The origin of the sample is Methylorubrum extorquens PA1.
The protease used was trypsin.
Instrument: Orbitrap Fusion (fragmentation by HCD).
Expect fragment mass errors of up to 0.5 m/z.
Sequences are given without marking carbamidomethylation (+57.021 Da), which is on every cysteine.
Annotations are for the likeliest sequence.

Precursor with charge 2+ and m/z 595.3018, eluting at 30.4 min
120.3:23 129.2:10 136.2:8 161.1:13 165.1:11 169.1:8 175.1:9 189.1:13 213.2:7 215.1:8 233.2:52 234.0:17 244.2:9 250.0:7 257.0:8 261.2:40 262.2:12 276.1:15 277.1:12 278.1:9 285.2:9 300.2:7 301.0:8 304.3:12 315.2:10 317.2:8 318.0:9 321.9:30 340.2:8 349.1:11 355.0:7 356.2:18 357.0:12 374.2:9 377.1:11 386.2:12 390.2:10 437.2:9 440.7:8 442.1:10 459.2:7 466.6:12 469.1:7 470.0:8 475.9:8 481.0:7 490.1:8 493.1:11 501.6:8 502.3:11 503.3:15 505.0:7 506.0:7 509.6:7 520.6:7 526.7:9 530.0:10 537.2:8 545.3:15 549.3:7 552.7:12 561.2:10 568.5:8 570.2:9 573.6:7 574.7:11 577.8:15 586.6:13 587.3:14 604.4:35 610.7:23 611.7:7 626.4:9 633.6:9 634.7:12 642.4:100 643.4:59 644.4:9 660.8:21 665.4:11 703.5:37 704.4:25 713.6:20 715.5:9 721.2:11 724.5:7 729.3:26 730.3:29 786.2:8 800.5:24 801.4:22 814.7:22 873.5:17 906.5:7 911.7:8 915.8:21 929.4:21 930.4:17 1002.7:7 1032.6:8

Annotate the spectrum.
175.1 -> y1 +R, 374.2 -> y3 +QA, 545.3 -> y6 +GGG, 642.4 -> y7 +P, 321.9 -> y7(2+), 729.3 -> y8 +S, 800.5 -> y9 +A, 929.4 -> y10 +E, 261.2 -> b2 +LF, 390.2 -> b3 +E, 233.2 -> a2, 356.2 -> y3-H2O or y8-H2O(2+), 586.6 -> parent-H2O(2+), 120.3 -> immonium F

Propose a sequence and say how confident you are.
LFEASPGGGQAR [0.99]

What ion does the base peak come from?
m/z 642.4 corresponds to y7, i.e. the last 7 residues (PGGGQAR), charge 1+.

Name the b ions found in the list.
b2 and b3.

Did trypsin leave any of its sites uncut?
None were missed.

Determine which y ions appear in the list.
y1, y3, y6, y7, y8, y9 and y10.